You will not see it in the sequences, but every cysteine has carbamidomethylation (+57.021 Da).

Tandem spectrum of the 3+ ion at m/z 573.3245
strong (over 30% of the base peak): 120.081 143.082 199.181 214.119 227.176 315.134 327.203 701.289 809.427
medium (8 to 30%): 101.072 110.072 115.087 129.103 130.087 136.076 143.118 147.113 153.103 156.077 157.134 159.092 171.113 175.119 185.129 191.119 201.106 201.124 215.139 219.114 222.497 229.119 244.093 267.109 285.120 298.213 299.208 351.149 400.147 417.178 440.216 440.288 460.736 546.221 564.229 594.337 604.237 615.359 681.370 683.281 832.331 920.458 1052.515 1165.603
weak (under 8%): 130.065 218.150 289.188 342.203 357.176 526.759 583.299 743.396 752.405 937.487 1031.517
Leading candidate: [+43.0058]-VALLLLDQGASPHAAAK - 99%
Modified residues: carbamylation on the N-terminus
Elemental formula: C76H128N22O23
Calculated mass: 1716.9523 Da
Error: -0.3 ppm
Matched intensity: 41%
Bond coverage: 14 of 16
Taxon: Homo sapiens
Neutral mass: 1716.952 Da
Stretches of unproven order: P12-A14
Fragment ions: 101.072 = Q immonium, 110.072 = H immonium, 115.087 = a1, 129.103 = y1-H2O, 130.087 = y1-NH3, 143.082 = b1, 147.113 = y1, 201.124 = y2-NH3, 214.119 = b2, 218.150 = y2, 289.188 = y3, 298.213 = ALL internal, 299.208 = a3, 327.203 = b3, 342.203 = LLD internal, 357.176 = LDQ internal, 440.288 = b4, 460.736 = y10-NH3 2+, 526.759 = y11 2+, 583.299 = y12 2+, 594.337 = y6, 681.370 = y7, 752.405 = y8, 809.427 = y9, 920.458 = y10-NH3, 937.487 = y10, 1052.515 = y11, 1165.603 = y12

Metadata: The sample material stems from Homo sapiens. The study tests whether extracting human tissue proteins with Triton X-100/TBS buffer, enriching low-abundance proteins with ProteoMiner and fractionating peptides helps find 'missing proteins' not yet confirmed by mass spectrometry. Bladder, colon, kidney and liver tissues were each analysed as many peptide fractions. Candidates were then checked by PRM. Recorded for this sample: material: bladder tissue; method: LC-MS/MS, Q Exactive HF. Protein cleavage by trypsin. Fragmentation was carried out by HCD.